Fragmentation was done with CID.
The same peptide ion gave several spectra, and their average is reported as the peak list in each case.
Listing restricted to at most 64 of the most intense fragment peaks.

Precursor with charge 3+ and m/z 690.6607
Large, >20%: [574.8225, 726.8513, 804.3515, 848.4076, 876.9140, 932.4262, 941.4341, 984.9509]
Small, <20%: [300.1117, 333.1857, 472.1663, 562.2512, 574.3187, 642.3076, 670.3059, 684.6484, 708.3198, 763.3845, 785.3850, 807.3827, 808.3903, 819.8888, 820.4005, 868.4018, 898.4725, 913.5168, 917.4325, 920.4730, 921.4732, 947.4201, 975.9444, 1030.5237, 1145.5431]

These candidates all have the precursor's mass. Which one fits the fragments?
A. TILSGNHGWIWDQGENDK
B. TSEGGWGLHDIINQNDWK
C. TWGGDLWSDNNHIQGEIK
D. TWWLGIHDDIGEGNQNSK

Choice B (TSEGGWGLHDIINQNDWK). Count the b and y ions that match: 2 for A, 12 for B, 2 for C and 1 for D.

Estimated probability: 0.99
Interpreted peaks: 300.1117 is b3-H2O; 333.1857 is y2; 472.1663 is NQND internal; 562.2512 is y4; 684.6484 is prec-H2O(3+); 726.8513 is y12(2+); 804.3515 is y6; 819.8888 is y13(2+); 820.4005 is y13(2+) iso1; 848.4076 is y14(2+); 868.4018 is y15-NH3(2+); 876.9140 is y15(2+); 917.4325 is y7; 932.4262 is y16-H2O(2+); 941.4341 is y16(2+); 975.9444 is y17-H2O(2+); 984.9509 is y17(2+); 1030.5237 is y8; 1145.5431 is y9